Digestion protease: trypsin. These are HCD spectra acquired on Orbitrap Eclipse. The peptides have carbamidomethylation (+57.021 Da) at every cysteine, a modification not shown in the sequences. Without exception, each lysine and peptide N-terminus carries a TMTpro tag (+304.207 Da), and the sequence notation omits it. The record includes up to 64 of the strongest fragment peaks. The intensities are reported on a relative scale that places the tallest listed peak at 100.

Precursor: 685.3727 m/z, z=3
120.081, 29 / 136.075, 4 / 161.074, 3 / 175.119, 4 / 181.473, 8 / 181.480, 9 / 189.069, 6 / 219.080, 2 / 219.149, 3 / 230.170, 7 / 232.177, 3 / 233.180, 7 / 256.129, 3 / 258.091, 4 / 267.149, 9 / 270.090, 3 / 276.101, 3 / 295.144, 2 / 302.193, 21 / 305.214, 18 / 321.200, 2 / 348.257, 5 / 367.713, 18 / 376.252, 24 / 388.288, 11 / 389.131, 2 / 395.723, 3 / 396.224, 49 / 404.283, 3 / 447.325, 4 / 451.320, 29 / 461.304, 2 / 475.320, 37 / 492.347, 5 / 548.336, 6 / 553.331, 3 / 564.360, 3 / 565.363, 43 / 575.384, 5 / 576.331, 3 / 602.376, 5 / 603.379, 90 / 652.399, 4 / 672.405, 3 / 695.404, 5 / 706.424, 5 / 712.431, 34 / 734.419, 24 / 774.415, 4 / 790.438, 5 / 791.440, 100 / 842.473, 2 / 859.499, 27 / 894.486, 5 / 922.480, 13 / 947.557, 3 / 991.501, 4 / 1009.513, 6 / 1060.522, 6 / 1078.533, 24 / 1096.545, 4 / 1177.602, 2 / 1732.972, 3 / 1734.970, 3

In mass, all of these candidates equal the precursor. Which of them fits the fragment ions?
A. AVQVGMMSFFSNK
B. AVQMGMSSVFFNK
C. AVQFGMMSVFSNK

B, peptide AVQMGMSSVFFNK.

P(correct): 99%
Identified fragments:
451.320 → y1
565.363 → y2
712.431 → y3
859.499 → y4
376.252 → b1
475.320 → b2
603.379 → b3
734.419 → b4
791.440 → b5
922.480 → b6
1009.513 → b7
1096.545 → b8
548.336 → y2-NH3
695.404 → y3-NH3
842.473 → y4-NH3
774.415 → b5-NH3
991.501 → b7-H2O
1078.533 → b8-H2O
1177.602 → b9-H2O
348.257 → a1
447.325 → a2
575.384 → a3
706.424 → a4
894.486 → a6
161.074 → int(MG-CO)
189.069 → int(MG)
219.080 → int(MS)
258.091 → int(GMS-H2O)
267.149 → int(FF-CO)
276.101 → int(GMS)
295.144 → int(FF)
120.081 → Imm-F
305.214 → intact tag